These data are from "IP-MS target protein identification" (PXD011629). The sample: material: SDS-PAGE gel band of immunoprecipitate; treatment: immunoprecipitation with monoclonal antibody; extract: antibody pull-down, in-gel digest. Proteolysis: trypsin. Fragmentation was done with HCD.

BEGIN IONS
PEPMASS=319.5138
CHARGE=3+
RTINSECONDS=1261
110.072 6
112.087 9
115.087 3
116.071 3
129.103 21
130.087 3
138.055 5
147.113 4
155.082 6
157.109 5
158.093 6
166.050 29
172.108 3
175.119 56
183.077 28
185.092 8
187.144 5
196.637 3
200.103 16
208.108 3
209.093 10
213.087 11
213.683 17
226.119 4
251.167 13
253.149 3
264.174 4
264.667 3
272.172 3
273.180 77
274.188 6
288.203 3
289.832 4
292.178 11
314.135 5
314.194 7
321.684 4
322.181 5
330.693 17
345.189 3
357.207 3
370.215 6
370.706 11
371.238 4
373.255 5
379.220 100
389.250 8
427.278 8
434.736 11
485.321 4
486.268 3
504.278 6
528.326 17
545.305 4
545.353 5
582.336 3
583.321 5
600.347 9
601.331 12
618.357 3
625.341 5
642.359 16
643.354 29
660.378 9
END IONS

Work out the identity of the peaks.
ion	m/z
y6 2+	379.220
y4 2+	273.180
y1	175.119
y5-NH3	643.354
b2-NH3	183.077
y4-NH3	528.326
y5 2+	330.693
b2	200.103
y6-NH3 2+	370.706
internal PD	213.087
y7-NH3 2+	434.736
y5	660.378
imm. R-NH3	112.087
internal PD-CO	185.092
y3-NH3	427.278
y2-NH3	314.194
y1-NH3	158.093
y6-H2O 2+	370.215
y4	545.353
internal PDTLR	583.321
y1-H2O	157.109
internal PDT	314.135
y5-NH3 2+	322.181
internal TLR	371.238
internal QP	226.119
y4-H2O 2+	264.174
internal DTLR	486.268
y6 3+	253.149
y4-NH3 2+	264.667
a2	172.108

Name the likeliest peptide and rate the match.
AQPDTLRR
Certainty: high, 99%